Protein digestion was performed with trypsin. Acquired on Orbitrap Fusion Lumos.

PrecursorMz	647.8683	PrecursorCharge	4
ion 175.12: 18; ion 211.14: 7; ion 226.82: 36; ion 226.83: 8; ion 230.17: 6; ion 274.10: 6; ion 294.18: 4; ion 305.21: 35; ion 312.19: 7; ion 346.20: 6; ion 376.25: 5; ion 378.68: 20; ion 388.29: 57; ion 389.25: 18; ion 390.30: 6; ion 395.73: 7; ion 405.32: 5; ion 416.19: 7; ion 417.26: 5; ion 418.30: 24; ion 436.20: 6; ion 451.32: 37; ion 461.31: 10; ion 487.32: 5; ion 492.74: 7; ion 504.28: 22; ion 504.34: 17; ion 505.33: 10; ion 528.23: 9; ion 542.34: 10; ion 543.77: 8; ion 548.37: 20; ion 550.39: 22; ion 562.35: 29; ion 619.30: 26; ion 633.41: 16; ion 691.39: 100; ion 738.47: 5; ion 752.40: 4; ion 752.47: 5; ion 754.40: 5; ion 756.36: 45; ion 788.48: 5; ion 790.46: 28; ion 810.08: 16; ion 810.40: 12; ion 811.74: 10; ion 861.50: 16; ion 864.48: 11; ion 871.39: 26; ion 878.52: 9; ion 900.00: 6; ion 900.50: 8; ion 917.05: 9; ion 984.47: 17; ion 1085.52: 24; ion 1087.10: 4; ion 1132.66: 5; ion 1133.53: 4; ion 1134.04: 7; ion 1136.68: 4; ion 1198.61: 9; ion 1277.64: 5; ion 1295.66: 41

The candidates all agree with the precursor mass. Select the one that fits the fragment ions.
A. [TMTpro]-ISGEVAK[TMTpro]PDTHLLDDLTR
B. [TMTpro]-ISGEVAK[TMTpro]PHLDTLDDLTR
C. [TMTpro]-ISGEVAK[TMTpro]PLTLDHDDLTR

Best fit: C
Ion types: b and y; matched: 14 for A, 15 for B and 23 for C.

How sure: secure
Marked peaks:
175.12 → y1
211.14 → int. PL
274.10 → int. SGE
294.18 → int. PLT-H2O
305.21 → cleaved tag
312.19 → int. PLT
378.68 → y6^2
389.25 → y3
390.30 → a1
418.30 → b1
436.20 → y7^2
487.32 → b2-H2O
492.74 → y8^2
504.28 → y4
504.34 → int. AK[TMTpro]
505.33 → b2
562.35 → b3
619.30 → y5
691.39 → b4
752.47 → b9^2
756.36 → y6
790.46 → b5
861.50 → b6
864.48 → y12^2
871.39 → y7
900.00 → y13^2
900.50 → y13^2 iso1
917.05 → b12^2
984.47 → y8
1085.52 → y9
1198.61 → y10
1277.64 → y11-H2O
1295.66 → y11